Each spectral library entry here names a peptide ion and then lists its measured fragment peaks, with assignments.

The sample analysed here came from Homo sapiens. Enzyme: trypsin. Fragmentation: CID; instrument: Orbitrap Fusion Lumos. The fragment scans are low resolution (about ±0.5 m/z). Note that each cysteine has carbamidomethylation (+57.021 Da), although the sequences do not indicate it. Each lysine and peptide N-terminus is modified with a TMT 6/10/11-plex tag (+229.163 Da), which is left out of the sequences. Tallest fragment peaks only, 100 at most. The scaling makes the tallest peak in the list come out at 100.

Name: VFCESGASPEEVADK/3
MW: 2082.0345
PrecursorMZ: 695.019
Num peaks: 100
356.2 10
374.2 4
376.3 19 y1
377.3 4 y1 13C
443.3 4
446.5 5
455.3 7
459.3 3
459.9 3
473.4 4
476.3 4 b2
490.7 7
491.4 58 y2
492.4 13 y2 13C
499.8 8 y7-H2O^2
500.6 3
505.3 4
506.4 3
509.1 50 y7^2
532.4 3
534.5 19 b8^2
542.3 5
544.3 9
545.4 3
552.7 12 y8^2
562.4 62 y3
563.4 22 y3 13C
574.3 6
575.2 3
583.5 20
584.4 16
588.2 4
590.2 4
592.3 5
596.7 4
613.4 5
627.5 8
631.6 3
637.4 5
638.7 4
641.4 4
643.5 3 y4-H2O
646.6 4
647.7 6
651.5 3
658.3 4
661.5 14 y4
662.5 7 y4 13C
663.4 7
664.4 3
668.8 18
674.3 8
677.3 7
678.5 3
679.5 10
680.5 8
683.5 18
684.5 7
686.4 7
703.4 9
712.2 29 b11^2
713.0 3
717.5 3
728.2 3
746.4 4
752.3 4
752.9 13
761.9 100
765.4 5 b4
766.4 4
781.4 5
788.3 6
790.5 4 y5
791.5 3
797.4 80
809.8 10
830.5 5
831.5 5
832.7 3
846.0 6
852.4 3 b5
853.6 3
855.1 4
862.5 3
871.5 3
892.4 4
909.5 3 b6
917.5 11
918.5 12
919.5 8
920.5 3
963.8 5
980.6 16 b7
981.5 13
1016.7 11 y7
1017.6 12
1067.6 30 b8
1068.6 34
1069.5 4
1166.6 3
Confidence: very high, 99%